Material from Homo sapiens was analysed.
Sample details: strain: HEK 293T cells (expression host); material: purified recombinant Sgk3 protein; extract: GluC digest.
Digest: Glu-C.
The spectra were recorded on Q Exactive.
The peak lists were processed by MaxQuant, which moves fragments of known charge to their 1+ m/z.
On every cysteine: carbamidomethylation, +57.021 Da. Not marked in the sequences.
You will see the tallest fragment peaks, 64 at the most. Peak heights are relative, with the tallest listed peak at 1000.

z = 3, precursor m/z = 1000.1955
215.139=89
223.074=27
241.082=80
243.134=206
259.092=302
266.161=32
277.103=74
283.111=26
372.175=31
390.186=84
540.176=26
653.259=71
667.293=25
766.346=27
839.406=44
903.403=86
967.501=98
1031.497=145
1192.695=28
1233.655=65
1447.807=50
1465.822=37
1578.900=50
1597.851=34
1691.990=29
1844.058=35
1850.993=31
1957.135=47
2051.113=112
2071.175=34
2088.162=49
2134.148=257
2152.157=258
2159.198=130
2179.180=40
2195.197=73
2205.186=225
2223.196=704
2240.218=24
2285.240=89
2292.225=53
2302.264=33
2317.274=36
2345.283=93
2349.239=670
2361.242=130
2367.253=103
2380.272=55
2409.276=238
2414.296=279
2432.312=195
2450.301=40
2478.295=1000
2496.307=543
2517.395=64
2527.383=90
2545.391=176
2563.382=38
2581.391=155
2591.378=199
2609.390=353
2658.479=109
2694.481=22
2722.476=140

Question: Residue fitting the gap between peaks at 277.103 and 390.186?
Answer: The residue matching the gap of 113.083 is leucine or isoleucine (L/I), residue mass 113.084.

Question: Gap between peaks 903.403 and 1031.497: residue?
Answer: With a residue mass of 128.095, lysine (K) matches the gap of 128.094.

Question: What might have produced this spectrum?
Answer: M(ox)YDNILHKPLSLRPGVSLTAWSILEE
Chance of being right: 0.99

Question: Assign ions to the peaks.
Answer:
m/z 215.139: int. LT
m/z 243.134: int. LE
m/z 259.092: y_2-H2O
m/z 266.161: int. HK
m/z 277.103: y_2
m/z 283.111: a_2
m/z 372.175: y_3-H2O
m/z 390.186: y_3
m/z 540.176: b_4
m/z 653.259: b_5
m/z 766.346: b_6
m/z 839.406: b_7-CH4SO
m/z 903.403: b_7
m/z 967.501: b_8-CH4SO
m/z 1031.497: b_8
m/z 1597.851: b_13
m/z 1850.993: b_16
m/z 2051.113: b_18
m/z 2088.162: b_19-CH4SO
m/z 2134.148: b_19-H2O
m/z 2152.157: b_19
m/z 2159.198: b_20-CH4SO
m/z 2195.197: a_20
m/z 2205.186: b_20-H2O
m/z 2223.196: b_20
m/z 2345.283: b_21-CH4SO
m/z 2409.276: b_21
m/z 2432.312: b_22-CH4SO
m/z 2478.295: b_22-H2O
m/z 2496.307: b_22
m/z 2545.391: b_23-CH4SO
m/z 2581.391: a_23
m/z 2591.378: b_23-H2O
m/z 2609.390: b_23
m/z 2658.479: b_24-CH4SO
m/z 2694.481: a_24
m/z 2722.476: b_24